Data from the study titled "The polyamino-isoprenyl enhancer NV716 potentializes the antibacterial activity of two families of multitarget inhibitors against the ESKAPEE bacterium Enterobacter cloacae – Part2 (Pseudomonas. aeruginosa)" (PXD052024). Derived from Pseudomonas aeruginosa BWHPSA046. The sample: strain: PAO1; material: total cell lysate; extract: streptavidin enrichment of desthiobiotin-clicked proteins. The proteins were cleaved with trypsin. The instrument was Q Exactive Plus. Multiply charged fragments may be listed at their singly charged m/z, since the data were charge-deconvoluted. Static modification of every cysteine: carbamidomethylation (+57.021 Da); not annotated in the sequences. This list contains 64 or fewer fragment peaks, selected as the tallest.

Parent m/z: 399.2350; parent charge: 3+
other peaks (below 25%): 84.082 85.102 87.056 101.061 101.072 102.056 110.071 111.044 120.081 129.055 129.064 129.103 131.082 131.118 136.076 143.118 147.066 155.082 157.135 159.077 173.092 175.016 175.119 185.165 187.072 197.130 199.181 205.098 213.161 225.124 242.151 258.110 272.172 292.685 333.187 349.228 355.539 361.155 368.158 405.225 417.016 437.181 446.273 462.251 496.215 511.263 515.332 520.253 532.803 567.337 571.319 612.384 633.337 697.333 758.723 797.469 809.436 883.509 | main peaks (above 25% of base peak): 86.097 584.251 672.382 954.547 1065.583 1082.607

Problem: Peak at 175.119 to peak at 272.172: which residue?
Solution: Between the peaks lies a gap of 97.053, matching proline (P), for which the residue mass is 97.053.

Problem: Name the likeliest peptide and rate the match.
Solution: LQAGELGVRPR
Confidence in the match: 99%

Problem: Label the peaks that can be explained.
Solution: 175.119: y1 | 272.172: y2 | 292.685: y5^2 | 349.228: y6^2 | 883.509: y8 | 954.547: y9 | 1082.607: y10 | 242.151: b2 | 567.337: y5-NH3 | 1065.583: y10-NH3 | 532.803: y10-H2O^2 | 225.124: b2-NH3 | 129.064: int AG | 159.077: int GE-CO | 187.072: int GE | 258.110: int AGE | 86.097: imm(L/I) | 101.072: imm(Q) | 102.056: imm(E)